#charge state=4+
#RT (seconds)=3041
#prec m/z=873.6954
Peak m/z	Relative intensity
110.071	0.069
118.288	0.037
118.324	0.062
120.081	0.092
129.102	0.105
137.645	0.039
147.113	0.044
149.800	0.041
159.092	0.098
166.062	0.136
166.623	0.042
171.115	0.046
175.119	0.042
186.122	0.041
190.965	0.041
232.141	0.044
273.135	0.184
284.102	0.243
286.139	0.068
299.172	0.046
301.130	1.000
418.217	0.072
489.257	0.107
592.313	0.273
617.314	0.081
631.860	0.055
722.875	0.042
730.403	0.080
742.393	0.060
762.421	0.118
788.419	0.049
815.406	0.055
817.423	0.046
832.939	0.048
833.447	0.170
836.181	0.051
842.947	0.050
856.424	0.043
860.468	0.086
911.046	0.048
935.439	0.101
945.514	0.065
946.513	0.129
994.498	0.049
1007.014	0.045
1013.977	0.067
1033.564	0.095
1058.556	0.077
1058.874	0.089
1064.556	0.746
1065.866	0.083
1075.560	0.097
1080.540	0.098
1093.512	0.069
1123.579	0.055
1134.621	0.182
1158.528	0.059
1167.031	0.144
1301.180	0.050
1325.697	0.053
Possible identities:
1. YHPTVDIDAARALAMWMTWKTSLAGLPYGGAK	0.90
PTMs: none; Monoisotopic mass: 3490.7530 Da; Matched intensity: 52%; Bonds covered: 9 of 31; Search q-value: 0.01; Source protein: Glutamate dehydrogenase (Celly_1161, F0RFP1)
Assignments:
imm H: 110.071
y1-H2O: 129.102
y1: 147.113
imm W: 159.092
int GL: 171.115
a2: 273.135
b2: 301.130
y6: 592.313
y13++: 631.860
y8: 762.421
y31++++: 832.939
y9: 833.447
b18-NH3++: 1013.977
y11: 1033.564
y30+++: 1064.556
y12: 1134.621

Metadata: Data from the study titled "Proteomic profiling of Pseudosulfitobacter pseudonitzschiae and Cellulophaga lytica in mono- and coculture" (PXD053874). Species in the dataset: Cellulophaga lytica and Pseudosulfitobacter pseudonitzschiae. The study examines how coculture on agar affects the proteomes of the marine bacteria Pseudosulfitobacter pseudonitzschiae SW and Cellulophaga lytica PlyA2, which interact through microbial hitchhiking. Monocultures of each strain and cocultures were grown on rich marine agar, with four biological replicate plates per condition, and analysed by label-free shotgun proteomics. Recorded for this sample: material: cells from agar colonies; medium: RMAR agar (1.2% agar). Enzymatic digestion was performed using trypsin. Fragmentation was carried out by HCD, with Orbitrap Exploris 480 as the instrument.